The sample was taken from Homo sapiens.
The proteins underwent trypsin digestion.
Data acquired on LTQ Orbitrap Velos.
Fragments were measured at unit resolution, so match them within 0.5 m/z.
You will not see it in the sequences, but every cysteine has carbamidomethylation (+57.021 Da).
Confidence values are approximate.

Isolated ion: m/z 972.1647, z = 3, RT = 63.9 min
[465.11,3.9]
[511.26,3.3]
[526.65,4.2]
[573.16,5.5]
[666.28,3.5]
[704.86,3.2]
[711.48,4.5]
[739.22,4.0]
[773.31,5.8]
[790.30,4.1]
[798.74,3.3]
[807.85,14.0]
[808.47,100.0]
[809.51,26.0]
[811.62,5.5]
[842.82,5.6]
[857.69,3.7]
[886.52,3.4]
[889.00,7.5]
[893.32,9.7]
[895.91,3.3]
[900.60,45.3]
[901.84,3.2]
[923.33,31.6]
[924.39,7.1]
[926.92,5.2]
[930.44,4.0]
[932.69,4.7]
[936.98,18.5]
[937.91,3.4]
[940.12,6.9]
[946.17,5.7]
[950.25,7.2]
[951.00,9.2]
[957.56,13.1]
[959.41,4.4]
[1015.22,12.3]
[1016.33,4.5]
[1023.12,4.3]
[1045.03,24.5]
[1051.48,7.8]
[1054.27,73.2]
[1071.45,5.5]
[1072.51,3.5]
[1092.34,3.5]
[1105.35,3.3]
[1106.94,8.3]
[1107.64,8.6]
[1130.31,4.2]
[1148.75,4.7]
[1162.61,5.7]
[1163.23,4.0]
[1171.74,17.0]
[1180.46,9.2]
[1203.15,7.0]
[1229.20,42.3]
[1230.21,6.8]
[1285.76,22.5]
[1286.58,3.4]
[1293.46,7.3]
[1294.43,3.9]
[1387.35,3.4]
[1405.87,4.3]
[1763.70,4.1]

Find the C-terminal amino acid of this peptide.
Arginine (R).

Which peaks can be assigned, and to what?
511.26 -> y(4), 808.47 -> y(7), 923.33 -> y(8), 1051.48 -> y(9), 1180.46 -> y(10), 893.32 -> y(15)^2+, 951.00 -> y(16)^2+, 1015.22 -> y(17)^2+, 1071.45 -> y(18)^2+, 1106.94 -> y(19)^2+, 1171.74 -> y(20)^2+, 1229.20 -> y(21)^2+, 1285.76 -> y(22)^2+, 900.60 -> y(23)^3+, 573.16 -> b(5), 773.31 -> b(7), 1130.31 -> b(10), 1293.46 -> b(11), 1054.27 -> b(18)^2+, 790.30 -> y(7)-H2O, 1045.03 -> b(18)-H2O^2+, 809.51 -> y(7) 13C, 924.39 -> y(8) 13C, 1294.43 -> b(11) 13C

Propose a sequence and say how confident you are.
1) TDKLDEALEDYKSILEKDPSIHQAR, probability 99%

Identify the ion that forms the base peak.
Identity of m/z 808.47: y(7) - the last 7 residues (PSIHQAR), charge 1+.

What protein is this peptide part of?
Tetratricopeptide repeat protein 1 (TTC1, Q99614), residues 202 to 226.

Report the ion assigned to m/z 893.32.
The peak at m/z 893.32 belongs to y(15)^2+, i.e. the last 15 residues (YKSILEKDPSIHQAR), charge 2+.